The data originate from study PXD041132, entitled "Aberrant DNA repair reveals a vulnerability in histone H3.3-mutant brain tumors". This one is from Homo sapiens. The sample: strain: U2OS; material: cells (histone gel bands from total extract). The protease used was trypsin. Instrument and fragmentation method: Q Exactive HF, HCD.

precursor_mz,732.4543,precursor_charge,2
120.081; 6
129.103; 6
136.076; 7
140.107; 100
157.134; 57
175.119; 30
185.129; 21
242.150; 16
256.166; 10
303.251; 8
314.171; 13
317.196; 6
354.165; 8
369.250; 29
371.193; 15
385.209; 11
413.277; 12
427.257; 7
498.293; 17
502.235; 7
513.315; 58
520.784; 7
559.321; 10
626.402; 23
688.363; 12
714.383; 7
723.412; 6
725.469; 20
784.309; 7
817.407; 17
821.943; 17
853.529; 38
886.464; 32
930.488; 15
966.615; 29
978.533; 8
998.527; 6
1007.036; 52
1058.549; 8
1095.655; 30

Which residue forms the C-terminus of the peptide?
The residue is arginine (R).

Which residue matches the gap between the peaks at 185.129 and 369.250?
The observed gap, 184.121, agrees with the residue mass of lysine (K) with propionylation, 184.121.

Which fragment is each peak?
y1 (175.119), y4 (513.315), y5 (626.402), y6 (725.469), y7 (853.529), y8 (966.615), y9 (1095.655), b2 (185.129), b3 (369.250), b4 (498.293), a2 (157.134), internal-IQ (242.150), internal-AK(+56.03) (256.166), internal-K(+56.03)E (314.171), internal-EIQ (371.193), internal-AK(+56.03)E (385.209), internal-K(+56.03)EI (427.257)

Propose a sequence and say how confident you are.
IAK(+56.03)EIQVIPLQR
Reliability: good
Could also be: none in contention